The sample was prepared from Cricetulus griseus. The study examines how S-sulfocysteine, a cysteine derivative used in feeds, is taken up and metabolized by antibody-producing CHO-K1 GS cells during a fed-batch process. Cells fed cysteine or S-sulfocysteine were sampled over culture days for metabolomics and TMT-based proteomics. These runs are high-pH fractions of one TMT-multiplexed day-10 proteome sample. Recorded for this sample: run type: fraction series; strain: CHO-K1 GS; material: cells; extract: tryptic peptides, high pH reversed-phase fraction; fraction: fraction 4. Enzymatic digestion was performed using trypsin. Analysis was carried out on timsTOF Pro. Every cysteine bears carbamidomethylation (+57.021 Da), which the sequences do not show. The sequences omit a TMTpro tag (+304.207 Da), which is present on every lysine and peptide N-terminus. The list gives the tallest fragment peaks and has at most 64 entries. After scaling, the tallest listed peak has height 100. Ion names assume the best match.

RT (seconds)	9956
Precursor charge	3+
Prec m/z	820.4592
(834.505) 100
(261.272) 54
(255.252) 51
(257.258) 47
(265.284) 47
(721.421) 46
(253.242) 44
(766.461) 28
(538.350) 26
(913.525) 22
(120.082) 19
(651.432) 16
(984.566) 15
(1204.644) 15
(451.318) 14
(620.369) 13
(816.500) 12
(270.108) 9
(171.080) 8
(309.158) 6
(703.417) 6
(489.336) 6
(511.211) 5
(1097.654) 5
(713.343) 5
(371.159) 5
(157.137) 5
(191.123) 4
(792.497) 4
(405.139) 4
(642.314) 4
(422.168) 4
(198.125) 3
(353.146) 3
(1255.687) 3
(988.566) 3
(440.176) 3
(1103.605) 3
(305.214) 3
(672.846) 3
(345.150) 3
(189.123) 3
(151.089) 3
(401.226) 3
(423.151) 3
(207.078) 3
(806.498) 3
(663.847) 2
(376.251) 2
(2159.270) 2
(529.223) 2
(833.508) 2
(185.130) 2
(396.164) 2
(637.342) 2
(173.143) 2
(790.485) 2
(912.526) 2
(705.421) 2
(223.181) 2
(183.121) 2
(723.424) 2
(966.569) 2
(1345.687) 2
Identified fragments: imm(F) = 120.082, internal PGD = 270.108, intact tag = 305.214, b1+ = 376.251, y1+ = 451.318, b2+ = 489.336, internal PGDTSA = 529.223, y2+ = 538.350, b3+ = 620.369, y3+ = 651.432, b4-H2O+ = 703.417, b4+ = 721.421, y4+ = 766.461, b5-H2O+ = 816.500, b5+ = 834.505, y5+ = 913.525, y6-H2O+ = 966.569, y6+ = 984.566, b7+ = 988.566, y7+ = 1097.654, b8+ = 1103.605, b9+ = 1204.644
Candidates:
- ALMTLPGDTSALAFDLSK, 99%
Mods: only the fixed ones | Formula: C98[13C]14H185N21[15N]4O33S | Monoisotopic mass: 2458.3638 Da | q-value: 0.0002 | Precursor neutral mass: 2458.356 Da